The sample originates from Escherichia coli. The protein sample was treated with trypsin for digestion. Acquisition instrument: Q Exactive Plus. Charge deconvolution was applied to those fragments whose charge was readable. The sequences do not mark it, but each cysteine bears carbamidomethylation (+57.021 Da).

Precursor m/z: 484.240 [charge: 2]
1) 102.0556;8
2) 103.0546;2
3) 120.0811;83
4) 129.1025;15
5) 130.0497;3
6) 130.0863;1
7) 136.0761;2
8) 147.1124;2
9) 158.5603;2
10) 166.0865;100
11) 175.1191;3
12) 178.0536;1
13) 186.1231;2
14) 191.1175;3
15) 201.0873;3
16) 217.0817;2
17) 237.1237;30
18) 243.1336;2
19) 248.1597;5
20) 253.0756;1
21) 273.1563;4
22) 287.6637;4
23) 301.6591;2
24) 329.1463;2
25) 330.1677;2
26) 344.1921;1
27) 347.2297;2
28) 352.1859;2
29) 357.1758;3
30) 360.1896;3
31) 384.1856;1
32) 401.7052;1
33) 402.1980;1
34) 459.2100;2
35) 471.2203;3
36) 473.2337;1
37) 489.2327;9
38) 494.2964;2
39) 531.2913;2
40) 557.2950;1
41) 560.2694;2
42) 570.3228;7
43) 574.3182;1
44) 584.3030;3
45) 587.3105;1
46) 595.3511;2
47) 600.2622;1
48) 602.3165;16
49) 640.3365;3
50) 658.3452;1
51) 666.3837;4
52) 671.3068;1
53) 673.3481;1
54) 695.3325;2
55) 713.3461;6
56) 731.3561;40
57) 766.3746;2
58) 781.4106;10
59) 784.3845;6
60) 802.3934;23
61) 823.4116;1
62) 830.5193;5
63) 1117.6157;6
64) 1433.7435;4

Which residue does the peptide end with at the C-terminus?
Phenylalanine, written F.

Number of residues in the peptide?
Peptide length = 9 residues.

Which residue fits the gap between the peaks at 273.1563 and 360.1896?
Taking the difference yields 87.0333, in agreement with serine (S), residue mass 87.0320.

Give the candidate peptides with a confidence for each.
SGKSELEAF
Confidence: 0.99

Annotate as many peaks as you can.
| m/z | ion |
|---|---|
| 166.0865 | y1 |
| 237.1237 | y2 |
| 695.3325 | y6 |
| 823.4116 | y7 |
| 273.1563 | b3 |
| 360.1896 | b4 |
| 489.2327 | b5 |
| 602.3165 | b6 |
| 301.6591 | b6^2 |
| 731.3561 | b7 |
| 802.3934 | b8 |
| 401.7052 | b8^2 |
| 471.2203 | b5-H2O |
| 584.3030 | b6-H2O |
| 713.3461 | b7-H2O |
| 357.1758 | b7-H2O^2 |
| 784.3845 | b8-H2O |
| 574.3182 | a6 |
| 186.1231 | int(GK) |
| 201.0873 | int(EA) |
| 217.0817 | int(SE) |
| 243.1336 | int(EL) |
| 330.1677 | int(SEL) |
| 402.1980 | int(GKSE) |
| 459.2100 | int(SELE) |
| 102.0556 | imm(E) |
| 120.0811 | imm(F) |

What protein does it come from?
Small ribosomal subunit protein uS7 (rpsG, P66607), residues 54 to 62.